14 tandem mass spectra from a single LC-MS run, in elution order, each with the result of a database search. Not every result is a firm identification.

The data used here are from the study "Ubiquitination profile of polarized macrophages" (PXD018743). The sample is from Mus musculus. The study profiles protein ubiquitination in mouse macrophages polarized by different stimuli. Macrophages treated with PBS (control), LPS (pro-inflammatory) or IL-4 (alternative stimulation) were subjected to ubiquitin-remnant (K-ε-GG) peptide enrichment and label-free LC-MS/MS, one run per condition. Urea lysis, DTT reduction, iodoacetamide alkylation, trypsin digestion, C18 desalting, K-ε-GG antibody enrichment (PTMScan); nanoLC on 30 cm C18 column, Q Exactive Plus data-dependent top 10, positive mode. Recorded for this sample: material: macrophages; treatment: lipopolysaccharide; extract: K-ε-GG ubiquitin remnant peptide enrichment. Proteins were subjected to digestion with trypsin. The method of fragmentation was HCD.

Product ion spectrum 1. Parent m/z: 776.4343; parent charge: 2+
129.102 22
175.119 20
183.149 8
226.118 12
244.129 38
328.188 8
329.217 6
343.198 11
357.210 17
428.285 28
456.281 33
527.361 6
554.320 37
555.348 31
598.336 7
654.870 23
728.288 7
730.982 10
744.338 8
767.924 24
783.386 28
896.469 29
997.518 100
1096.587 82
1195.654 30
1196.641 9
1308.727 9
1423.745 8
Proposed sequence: none found
Neutral mass: 1550.854 Da

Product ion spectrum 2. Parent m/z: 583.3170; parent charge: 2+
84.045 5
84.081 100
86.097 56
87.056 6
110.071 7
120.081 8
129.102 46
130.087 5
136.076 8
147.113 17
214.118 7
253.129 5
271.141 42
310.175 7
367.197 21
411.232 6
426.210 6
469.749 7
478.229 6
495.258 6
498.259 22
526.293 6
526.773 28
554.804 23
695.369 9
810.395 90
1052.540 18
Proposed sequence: LK(+114.04)DSLQGYK - 90%
PTMs: a diglycine remnant of ubiquitin on K2
From protein: TBC1 domain family member 2B (Tbc1d2b, Q3U0J8)
Neutral mass: 1164.619 Da
Fragment annotation: [(147.113, "y1"), (310.175, "y2"), (367.197, "y3"), (495.258, "y4"), (695.369, "y6"), (810.395, "y7"), (1052.540, "y8"), (526.773, "y8^2"), (129.102, "y1-18"), (130.087, "y1-17"), (478.229, "y4-17"), (84.045, "imm(Q-17)"), (84.081, "imm(K-17)"), (86.097, "imm(L/I)"), (136.076, "imm(Y)")]

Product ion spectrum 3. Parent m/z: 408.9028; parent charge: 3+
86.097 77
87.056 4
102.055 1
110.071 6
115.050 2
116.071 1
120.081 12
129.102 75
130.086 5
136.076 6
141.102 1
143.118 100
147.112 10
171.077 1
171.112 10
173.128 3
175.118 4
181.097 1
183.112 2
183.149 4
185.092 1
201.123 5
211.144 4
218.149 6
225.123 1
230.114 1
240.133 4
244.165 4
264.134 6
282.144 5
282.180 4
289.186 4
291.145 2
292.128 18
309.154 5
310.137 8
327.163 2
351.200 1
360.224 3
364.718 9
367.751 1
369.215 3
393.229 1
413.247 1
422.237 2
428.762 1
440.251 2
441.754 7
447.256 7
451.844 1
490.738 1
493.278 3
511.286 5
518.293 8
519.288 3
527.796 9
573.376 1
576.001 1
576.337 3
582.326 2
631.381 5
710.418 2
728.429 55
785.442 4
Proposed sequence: unknown
Neutral mass: 1223.687 Da

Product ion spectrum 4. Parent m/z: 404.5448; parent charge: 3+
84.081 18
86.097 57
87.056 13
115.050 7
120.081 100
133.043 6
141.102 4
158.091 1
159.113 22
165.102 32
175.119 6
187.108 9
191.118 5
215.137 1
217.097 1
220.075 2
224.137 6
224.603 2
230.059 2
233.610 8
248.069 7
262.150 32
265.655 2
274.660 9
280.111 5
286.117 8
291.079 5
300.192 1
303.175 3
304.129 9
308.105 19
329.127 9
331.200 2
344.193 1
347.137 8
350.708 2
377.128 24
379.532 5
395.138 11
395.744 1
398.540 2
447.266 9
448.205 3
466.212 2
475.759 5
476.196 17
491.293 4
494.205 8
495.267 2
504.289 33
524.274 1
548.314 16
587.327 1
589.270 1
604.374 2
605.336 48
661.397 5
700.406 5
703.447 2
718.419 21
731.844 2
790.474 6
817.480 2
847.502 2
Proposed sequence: unassigned
Neutral mass: 1210.613 Da

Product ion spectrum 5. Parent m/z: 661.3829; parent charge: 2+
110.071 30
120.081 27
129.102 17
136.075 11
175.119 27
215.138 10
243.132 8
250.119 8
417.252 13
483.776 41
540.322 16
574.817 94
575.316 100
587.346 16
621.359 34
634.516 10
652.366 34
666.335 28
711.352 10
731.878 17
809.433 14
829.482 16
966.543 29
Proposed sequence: EIIHK(+114.04)ALIDR - 95%
PTMs: a diglycine remnant of ubiquitin on K5
From protein: Tumor necrosis factor alpha-induced protein 3 (Tnfaip3, Q60769)
Neutral mass: 1320.751 Da
Fragment annotation: [(175.119, "y1"), (587.346, "y5"), (829.482, "y6"), (966.543, "y7"), (483.776, "y7^2"), (540.322, "y8^2"), (243.132, "b2"), (215.138, "a2"), (652.366, "parent-18^2"), (110.071, "imm(H)")]

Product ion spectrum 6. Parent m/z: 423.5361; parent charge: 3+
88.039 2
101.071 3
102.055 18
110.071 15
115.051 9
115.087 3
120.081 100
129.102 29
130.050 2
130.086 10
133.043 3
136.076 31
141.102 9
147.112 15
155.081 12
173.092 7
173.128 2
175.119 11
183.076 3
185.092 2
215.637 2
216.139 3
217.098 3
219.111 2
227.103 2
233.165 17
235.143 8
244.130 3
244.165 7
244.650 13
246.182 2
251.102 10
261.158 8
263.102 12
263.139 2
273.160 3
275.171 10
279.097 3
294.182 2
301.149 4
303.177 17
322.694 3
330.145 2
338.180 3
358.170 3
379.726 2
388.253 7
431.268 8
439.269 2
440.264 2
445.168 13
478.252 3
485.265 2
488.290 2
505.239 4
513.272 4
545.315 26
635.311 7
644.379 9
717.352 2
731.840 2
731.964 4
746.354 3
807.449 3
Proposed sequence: K(+114.04)DFESC(+57.02)LGAK - 90%
PTMs: a diglycine remnant of ubiquitin on K1 and carbamidomethylation on C6
From protein: Cytoplasmic aconitate hydratase (Aco1, P28271)
Neutral mass: 1267.586 Da
Fragment annotation: [(147.112, "y1"), (275.171, "y3"), (388.253, "y4"), (635.311, "y6"), (358.170, "b2"), (505.239, "b3"), (129.102, "y1-18"), (130.086, "y1-17"), (746.354, "y7-18"), (88.039, "imm(D)"), (102.055, "imm(E)"), (120.081, "imm(F)"), (133.043, "imm(C(cam))")]

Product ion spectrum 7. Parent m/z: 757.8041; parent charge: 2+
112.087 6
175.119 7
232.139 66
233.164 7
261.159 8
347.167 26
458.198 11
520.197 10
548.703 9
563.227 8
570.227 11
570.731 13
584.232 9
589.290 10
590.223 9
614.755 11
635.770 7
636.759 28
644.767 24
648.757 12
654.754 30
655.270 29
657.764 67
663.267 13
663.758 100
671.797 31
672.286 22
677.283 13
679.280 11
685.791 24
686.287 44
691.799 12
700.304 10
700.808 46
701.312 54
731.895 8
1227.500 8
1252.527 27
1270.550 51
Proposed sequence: unassigned
Neutral mass: 1513.594 Da

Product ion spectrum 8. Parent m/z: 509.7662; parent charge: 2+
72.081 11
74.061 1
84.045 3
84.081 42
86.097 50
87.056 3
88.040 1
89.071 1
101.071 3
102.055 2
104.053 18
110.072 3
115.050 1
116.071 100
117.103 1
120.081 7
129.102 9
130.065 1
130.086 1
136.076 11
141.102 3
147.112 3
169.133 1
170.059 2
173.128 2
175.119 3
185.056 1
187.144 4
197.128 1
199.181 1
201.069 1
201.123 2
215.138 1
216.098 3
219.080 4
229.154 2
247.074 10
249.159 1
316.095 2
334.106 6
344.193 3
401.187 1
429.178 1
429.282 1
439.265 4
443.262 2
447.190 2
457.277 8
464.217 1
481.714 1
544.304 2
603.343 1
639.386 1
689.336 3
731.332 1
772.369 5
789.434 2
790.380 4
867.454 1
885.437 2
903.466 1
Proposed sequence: unknown
Neutral mass: 1017.518 Da

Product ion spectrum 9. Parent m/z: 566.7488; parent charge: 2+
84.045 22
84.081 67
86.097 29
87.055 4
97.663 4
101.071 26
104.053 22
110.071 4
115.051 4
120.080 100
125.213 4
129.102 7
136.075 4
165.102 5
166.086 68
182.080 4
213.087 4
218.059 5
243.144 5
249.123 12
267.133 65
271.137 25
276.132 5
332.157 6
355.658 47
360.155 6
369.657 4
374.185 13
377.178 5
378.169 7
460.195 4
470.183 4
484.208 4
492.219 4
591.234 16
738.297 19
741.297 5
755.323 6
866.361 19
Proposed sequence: none found
Neutral mass: 1131.483 Da

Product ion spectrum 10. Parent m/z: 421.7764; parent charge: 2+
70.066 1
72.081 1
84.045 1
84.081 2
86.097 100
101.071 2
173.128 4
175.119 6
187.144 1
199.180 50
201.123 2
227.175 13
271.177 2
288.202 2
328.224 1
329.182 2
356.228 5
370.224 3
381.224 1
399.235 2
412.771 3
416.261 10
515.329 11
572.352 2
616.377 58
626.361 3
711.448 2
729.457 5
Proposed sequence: LLTVQLR - 95%
PTMs: none
From protein: Apoptosis-associated speck-like protein containing a CARD (Pycard, Q9EPB4)
Neutral mass: 841.538 Da
Fragment annotation: [(175.119, "y1"), (288.202, "y2"), (416.261, "y3"), (515.329, "y4"), (616.377, "y5"), (729.457, "y6"), (227.175, "b2"), (328.224, "b3"), (271.177, "y2-17"), (399.235, "y3-17"), (711.448, "y6-18"), (356.228, "y6-18^2"), (199.180, "a2"), (412.771, "parent-18^2"), (173.128, "internal TV-28"), (201.123, "internal TV"), (329.182, "internal TVQ"), (72.081, "imm(V)"), (84.045, "imm(Q-17)"), (86.097, "imm(L/I)"), (101.071, "imm(Q)")]

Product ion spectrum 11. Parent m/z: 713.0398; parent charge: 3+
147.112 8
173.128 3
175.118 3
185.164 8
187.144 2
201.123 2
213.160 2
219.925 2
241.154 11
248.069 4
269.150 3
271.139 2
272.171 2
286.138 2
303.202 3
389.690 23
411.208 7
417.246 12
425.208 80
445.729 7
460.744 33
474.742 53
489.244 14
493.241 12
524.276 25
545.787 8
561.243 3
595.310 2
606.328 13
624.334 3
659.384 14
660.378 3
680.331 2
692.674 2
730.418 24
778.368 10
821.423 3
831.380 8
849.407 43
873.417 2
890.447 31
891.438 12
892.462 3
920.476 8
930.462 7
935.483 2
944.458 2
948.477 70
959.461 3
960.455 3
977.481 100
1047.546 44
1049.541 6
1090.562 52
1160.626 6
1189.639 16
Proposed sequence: VYIAC(+57.02)RDVLKGESAASEIR - 25%; else other - 75%
Neutral mass: 2136.098 Da
Fragment annotation: [(175.118, "y1"), (417.246, "y3"), (1047.546, "y10"), (524.276, "y10^2"), (1160.626, "y11"), (977.481, "b8"), (489.244, "b8^2"), (1090.562, "b9"), (545.787, "b9^2"), (959.461, "b8-18"), (960.455, "b8-17")]

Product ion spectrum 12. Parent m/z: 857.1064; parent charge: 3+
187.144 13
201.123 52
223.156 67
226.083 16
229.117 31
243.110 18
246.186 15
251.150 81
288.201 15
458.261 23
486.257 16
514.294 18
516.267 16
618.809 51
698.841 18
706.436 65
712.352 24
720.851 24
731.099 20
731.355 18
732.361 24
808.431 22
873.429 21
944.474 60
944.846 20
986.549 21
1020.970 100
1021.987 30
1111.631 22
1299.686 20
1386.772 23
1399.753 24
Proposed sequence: no reliable match
Neutral mass: 2568.297 Da

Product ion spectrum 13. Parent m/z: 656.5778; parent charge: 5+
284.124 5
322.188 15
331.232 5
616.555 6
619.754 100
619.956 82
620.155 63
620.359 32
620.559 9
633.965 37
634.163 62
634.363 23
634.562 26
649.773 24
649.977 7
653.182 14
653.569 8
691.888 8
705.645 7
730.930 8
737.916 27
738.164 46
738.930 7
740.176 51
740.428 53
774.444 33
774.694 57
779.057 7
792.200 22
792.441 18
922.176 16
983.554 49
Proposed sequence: no peptide assigned
Neutral mass: 3277.853 Da

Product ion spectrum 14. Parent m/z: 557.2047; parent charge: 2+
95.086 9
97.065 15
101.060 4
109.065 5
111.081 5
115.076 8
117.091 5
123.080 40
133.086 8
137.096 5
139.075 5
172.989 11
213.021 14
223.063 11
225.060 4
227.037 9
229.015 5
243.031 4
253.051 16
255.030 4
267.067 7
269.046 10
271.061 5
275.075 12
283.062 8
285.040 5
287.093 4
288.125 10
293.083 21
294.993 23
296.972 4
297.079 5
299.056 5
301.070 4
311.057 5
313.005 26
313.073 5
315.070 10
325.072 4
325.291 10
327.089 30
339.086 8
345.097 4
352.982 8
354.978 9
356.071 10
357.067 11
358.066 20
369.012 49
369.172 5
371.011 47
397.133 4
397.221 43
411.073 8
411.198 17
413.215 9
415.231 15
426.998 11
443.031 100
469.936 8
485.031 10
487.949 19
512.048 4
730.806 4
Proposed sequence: unidentified
Neutral mass: 1112.395 Da